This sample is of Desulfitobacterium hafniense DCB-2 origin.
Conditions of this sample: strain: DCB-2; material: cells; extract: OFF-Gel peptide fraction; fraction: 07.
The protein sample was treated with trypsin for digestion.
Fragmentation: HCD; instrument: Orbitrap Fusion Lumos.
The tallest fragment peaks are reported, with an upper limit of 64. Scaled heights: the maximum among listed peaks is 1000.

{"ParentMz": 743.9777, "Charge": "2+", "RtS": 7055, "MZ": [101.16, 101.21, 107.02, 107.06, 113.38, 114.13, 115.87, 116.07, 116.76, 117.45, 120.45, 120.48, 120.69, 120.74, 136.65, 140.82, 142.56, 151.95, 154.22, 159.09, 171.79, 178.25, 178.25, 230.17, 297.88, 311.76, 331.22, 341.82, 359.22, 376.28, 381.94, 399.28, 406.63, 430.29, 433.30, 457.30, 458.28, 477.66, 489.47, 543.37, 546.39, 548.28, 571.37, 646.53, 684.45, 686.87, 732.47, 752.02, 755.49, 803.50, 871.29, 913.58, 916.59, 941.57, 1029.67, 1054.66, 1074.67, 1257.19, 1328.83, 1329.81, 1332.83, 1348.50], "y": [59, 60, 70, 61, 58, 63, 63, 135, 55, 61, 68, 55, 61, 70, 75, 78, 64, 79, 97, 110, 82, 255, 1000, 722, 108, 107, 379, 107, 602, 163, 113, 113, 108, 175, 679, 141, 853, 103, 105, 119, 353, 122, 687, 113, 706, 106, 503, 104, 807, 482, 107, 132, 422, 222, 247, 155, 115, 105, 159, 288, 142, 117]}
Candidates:
#1 (tmt)-EVILAWIGK(tmt)	99%
Calculated mass: 1485.9325 Da; Precursor error: +5.6 ppm; Explained intensity: 62%; Cleavages seen: 8 of 8; Source protein: Transcriptional regulator, TetR family (Dhaf_2656, B8FW70); Neutral mass: 1485.941 Da; Order not fixed by the main ion series: none
Peak labels: {"376.28": "y1", "433.30": "y2", "546.39": "y3", "732.47": "y4", "803.50": "y5", "916.59": "y6", "1029.67": "y7", "359.22": "b1", "458.28": "b2", "571.37": "b3", "684.45": "b4", "755.49": "b5", "941.57": "b6", "1054.66": "b7", "331.22": "a1", "430.29": "a2", "543.37": "a3", "913.58": "a6", "159.09": "imm W", "230.17": "whole tag"}